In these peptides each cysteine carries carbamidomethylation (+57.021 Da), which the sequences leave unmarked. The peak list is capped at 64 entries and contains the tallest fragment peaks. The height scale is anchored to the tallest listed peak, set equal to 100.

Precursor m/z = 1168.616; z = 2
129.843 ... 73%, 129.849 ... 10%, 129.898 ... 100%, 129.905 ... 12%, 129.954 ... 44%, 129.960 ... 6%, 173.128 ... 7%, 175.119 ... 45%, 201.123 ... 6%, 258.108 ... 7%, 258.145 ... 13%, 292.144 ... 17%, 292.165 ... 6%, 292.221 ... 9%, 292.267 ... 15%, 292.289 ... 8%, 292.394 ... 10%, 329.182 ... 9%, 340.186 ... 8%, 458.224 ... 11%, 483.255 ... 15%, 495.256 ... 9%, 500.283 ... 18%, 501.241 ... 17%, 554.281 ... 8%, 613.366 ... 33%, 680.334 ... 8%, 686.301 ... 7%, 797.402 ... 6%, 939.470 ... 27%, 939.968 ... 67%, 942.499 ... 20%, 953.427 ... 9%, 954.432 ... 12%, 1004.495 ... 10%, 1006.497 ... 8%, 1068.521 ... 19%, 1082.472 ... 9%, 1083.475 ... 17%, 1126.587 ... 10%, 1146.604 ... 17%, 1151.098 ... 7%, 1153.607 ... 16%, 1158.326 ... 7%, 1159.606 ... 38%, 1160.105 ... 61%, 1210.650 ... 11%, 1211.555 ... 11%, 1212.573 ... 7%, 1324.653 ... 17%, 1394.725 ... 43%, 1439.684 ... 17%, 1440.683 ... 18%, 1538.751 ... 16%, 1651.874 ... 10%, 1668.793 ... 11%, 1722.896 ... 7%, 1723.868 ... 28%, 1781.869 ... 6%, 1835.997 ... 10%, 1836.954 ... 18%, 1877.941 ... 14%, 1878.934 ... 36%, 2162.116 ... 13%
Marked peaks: y1 +R 175.119, y4 +PVE 500.283, y5 +L 613.366, y11 1210.650, y13 +PS 1394.725, y16 +SGL 1651.874, y17 +A 1722.896, y18 +L 1835.997, b4 501.241, b9 942.499, b11 +PS 1126.587, b17 1723.868, b18 +L 1836.954, b21 +PVE 2162.116, y4-NH3 483.255, p-H2O++ 1159.606, p-NH3++ 1160.105, ELP internal 340.186
Sequence: SRQELASGLPSPAATQELPVER
Estimated confidence: 0.90
Could also be: -
Mods: none
Share of listed intensity explained: 34%
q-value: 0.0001
Source protein: Transforming acidic coiled-coil-containing protein 2 (TACC2, O95359)
Residues: 1552-1573
Taxon: Homo sapiens
Residues whose order the peaks leave open: S1-E4, S7-L9, P10-S11, P12-E17, P19-E21
Probably co-isolated: SLGAEPLEVDLKESGEGQGGYAK (2+), giving b2 201.123, b3 258.145, b4 329.182, b5 458.224, y5 495.256, y7 680.334, b8 797.402, y10 953.427, y11 1082.472

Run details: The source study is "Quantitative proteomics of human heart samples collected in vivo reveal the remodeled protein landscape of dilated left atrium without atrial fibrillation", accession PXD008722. Material from Homo sapiens was analysed. Recorded for this sample: material: right atrium biopsy; clinical group: mitral valve regurgitation; fraction: 8. Digest: trypsin. Spectra from Q Exactive, fragmentation method HCD.